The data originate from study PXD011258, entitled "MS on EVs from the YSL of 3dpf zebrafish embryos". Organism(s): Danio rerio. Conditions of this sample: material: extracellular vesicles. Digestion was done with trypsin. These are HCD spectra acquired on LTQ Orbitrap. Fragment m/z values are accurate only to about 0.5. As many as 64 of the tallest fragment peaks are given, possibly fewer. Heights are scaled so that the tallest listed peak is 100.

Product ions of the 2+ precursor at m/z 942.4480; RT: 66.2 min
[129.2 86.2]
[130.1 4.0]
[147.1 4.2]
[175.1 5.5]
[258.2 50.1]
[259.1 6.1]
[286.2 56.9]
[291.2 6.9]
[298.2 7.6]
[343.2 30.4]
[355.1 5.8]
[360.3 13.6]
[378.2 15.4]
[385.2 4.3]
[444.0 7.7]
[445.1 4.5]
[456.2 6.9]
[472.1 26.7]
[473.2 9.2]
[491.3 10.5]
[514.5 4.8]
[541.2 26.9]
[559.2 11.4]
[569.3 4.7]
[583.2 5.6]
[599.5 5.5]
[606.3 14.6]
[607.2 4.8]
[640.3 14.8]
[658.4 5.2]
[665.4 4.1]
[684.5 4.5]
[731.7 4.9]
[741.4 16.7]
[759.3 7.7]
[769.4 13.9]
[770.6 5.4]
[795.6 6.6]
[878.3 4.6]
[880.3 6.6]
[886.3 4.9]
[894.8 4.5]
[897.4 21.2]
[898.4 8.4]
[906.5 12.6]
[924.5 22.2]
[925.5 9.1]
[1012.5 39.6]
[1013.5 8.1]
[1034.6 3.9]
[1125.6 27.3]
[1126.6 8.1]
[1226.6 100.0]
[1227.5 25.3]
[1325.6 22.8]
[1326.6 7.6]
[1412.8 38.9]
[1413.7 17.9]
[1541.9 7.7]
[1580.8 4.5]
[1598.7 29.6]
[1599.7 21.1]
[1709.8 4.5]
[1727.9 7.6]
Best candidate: (+57.02)-VEGESVTLDQYDISGSK - 75% / VE(+57.02)GESVTLDQYDISGSK - 10% / something else - 15%
Observed mass: 1882.881 Da
Assigned peaks, assuming the first: a1 129.2 | y1 147.1 | a2 258.2 | b2 286.2 | y3 291.2 | b3 343.2 | y4-H2O 360.3 | y4 378.2 | b4 472.1 | y5 491.3 | b5-H2O 541.2 | b5 559.2 | y6 606.3 | y6+i 607.2 | b6-H2O 640.3 | b6 658.4 | b7-H2O 741.4 | b7 759.3 | y7 769.4 | y7+i 770.6 | y8-NH3 880.3 | y8 897.4 | y8+i 898.4 | y9 1012.5 | y9+i 1013.5 | y10 1125.6 | y10+i 1126.6 | y11 1226.6 | y11+i 1227.5 | y12 1325.6 | y12+i 1326.6 | y13 1412.8 | y13+i 1413.7 | y15-H2O 1580.8 | y15 1598.7 | y15+i 1599.7 | y16 1727.9